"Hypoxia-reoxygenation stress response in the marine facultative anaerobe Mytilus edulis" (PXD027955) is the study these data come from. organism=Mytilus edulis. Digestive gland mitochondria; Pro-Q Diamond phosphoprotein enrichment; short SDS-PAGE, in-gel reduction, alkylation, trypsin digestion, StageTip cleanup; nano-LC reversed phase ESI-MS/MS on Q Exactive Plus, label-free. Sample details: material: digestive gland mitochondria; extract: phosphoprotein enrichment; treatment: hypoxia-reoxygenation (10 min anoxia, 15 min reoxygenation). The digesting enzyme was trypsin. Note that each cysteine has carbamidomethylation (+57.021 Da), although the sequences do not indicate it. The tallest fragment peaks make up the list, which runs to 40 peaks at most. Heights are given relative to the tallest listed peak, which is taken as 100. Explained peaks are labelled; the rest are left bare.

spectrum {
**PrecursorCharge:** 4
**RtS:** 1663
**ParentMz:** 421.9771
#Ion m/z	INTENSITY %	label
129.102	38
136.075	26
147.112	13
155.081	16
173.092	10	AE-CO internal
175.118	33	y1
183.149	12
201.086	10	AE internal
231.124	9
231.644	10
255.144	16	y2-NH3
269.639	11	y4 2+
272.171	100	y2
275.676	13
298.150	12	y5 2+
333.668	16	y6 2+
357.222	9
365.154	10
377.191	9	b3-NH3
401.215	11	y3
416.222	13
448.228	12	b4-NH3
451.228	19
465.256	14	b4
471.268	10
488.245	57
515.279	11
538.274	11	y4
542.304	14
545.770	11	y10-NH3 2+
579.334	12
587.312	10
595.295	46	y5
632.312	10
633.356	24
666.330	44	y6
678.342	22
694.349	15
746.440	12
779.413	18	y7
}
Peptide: KHQALQAELAGHEPR - confident, 99%
Chemical formula: C72H117N25O22 | Observed mass: 1683.879 Da